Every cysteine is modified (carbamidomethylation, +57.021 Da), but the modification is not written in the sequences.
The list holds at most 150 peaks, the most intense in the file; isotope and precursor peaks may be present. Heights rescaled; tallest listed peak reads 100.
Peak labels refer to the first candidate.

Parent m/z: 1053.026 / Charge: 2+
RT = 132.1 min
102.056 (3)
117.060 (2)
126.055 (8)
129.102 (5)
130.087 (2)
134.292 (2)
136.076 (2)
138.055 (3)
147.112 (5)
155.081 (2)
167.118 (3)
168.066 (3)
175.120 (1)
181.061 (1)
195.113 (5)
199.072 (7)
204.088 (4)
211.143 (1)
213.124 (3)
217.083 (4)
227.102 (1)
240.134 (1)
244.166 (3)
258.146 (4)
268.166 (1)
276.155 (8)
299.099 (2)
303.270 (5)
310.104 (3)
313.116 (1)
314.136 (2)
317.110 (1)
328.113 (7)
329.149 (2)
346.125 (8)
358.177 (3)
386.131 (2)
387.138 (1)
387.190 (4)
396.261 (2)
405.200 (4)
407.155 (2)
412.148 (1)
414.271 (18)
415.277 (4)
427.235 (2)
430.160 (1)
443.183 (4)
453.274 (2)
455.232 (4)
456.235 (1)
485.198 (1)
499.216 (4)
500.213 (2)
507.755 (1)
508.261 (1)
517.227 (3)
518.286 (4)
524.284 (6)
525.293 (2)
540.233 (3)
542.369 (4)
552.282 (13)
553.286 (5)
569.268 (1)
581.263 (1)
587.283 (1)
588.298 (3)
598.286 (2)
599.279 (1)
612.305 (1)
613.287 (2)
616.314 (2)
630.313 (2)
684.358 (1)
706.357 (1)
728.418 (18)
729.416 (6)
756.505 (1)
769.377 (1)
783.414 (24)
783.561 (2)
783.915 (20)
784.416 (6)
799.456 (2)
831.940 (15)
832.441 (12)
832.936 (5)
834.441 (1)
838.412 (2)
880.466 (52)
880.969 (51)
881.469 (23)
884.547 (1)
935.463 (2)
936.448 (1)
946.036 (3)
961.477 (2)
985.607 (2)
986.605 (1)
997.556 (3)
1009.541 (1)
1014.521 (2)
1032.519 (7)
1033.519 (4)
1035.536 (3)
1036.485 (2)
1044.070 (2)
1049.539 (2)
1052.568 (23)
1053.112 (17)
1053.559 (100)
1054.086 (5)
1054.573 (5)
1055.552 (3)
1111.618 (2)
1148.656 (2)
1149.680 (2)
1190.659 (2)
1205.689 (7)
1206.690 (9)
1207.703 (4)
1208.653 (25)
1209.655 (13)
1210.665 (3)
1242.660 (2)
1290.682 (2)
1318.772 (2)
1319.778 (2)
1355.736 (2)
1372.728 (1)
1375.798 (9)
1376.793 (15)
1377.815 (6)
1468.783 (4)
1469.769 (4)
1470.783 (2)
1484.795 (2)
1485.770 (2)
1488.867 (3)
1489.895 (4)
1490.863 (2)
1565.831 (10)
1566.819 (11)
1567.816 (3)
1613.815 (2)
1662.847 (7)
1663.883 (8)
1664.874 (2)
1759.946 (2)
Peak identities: 147.11 -> y(1) +K; 276.16 -> y(2) +E; 405.20 -> y(3) +E; 518.29 -> y(4) +L; 728.42 -> y(6) +PL; 799.46 -> y(7) +A; 997.56 -> y(9) +PT; 1111.62 -> y(11) +GG; 1208.65 -> y(12) +P; 1468.78 -> y(14) +PY; 1565.83 -> y(15) +P; 783.41 -> y(15)(2+); 1662.85 -> y(16) +P; 831.94 -> y(16)(2+); 1759.95 -> y(17) +P; 880.47 -> y(17)(2+); 217.08 -> b(2) +(ac)-SS; 346.13 -> b(3) +E; 443.18 -> b(4) +P; 540.23 -> b(5) +P; 129.10 -> y(1)-18; 130.09 -> y(1)-17; 258.15 -> y(2)-18; 387.19 -> y(3)-18; 1190.66 -> y(12)-18; 199.07 -> b(2)-18; 328.11 -> b(3)-18; 102.06 -> a(1); 155.08 -> int PG; 167.12 -> int PP-28; 195.11 -> int PP; 211.14 -> int PL; 227.10 -> int EP; 314.14 -> int SEP; 358.18 -> int PPY; 453.27 -> int PLLE; 455.23 -> int PPPY; 552.28 -> int PPPPY; 569.27 -> int PPYPGG; 136.08 -> imm Y; 456.24 -> int PPPY isotope; 553.29 -> int PPPPY isotope; 729.42 -> y(6) isotope; 783.92 -> y(15)(2+) isotope; 784.42 -> y(15)(2+) 2nd isotope; 832.44 -> y(16)(2+) isotope; 832.94 -> y(16)(2+) 2nd isotope; 880.97 -> y(17)(2+) isotope; 881.47 -> y(17)(2+) 2nd isotope; 1209.66 -> y(12) isotope; 1210.67 -> y(12) 2nd isotope
Putative IDs:
  (ac)-SSEPPPPYPGGPTAPLLEEK: confident, 99%
PTMs: acetylation on the N-terminus
Theoretical neutral mass: 2104.0365 Da
Intensity explained: 49%
Cleavages seen: 14 of 19
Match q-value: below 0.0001
Protein match: Cell death-inducing p53-target protein 1 (CDIP1, Q9H305)
Species: Homo sapiens
Precursor neutral mass: 2104.037 Da

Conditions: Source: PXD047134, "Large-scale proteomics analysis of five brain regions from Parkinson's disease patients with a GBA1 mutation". The sample under study is from Homo sapiens. The sample: material: brain tissue; clinical group: idiopathic Parkinson's disease. Enzyme used for proteolysis: trypsin. Tandem mass spectra were obtained on Q Exactive HF by means of HCD fragmentation.